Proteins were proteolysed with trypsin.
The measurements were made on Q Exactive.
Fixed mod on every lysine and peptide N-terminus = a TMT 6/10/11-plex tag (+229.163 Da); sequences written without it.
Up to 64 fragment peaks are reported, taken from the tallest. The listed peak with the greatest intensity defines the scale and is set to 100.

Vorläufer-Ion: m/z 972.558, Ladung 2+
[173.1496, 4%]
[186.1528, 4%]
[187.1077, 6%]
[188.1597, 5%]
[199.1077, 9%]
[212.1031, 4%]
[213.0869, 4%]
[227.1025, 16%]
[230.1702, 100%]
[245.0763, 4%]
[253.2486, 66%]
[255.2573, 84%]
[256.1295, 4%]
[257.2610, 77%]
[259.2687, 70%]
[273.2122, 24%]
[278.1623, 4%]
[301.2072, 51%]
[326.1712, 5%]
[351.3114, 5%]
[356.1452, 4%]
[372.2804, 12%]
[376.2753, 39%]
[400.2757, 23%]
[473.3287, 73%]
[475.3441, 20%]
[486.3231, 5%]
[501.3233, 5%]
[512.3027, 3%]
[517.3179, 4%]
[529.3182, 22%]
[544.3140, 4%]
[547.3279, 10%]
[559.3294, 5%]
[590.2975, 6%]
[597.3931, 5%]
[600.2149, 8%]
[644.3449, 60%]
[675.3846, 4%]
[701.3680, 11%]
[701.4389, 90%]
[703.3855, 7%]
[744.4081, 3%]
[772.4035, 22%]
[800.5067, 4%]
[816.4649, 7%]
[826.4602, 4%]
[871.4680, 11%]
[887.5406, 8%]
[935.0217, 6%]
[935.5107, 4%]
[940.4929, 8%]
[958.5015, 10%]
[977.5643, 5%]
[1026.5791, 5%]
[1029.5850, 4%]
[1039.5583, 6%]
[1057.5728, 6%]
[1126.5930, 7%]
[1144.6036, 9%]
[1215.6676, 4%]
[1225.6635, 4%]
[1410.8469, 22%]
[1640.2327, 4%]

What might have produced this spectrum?
AVEN(deam)GAVSVSVPEVK
Confidence in the match: 99%
Alternatives: nothing close

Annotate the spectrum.
187.1077 [internal VS]; 199.1077 [internal PE-CO]; 227.1025 [internal PE]; 230.1702 [intact tag]; 245.0763 [internal EN(deam)]; 273.2122 [a1]; 301.2072 [b1]; 326.1712 [internal VPE]; 372.2804 [a2]; 376.2753 [y1]; 400.2757 [b2]; 475.3441 [y2]; 501.3233 [a3]; 529.3182 [b3]; 644.3449 [b4]; 701.3680 [b5]; 701.4389 [y4]; 744.4081 [a6]; 772.4035 [b6]; 800.5067 [y5]; 871.4680 [b7]; 887.5406 [y6]; 940.4929 [b8-H2O]; 958.5015 [b8]; 1039.5583 [b9-H2O]; 1057.5728 [b9]; 1126.5930 [b10-H2O]; 1144.6036 [b10]; 1225.6635 [b11-H2O]

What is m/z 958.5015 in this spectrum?
Peak at m/z 958.5015, assigned b8: the first 8 residues (AVENGAVS), charge 1+.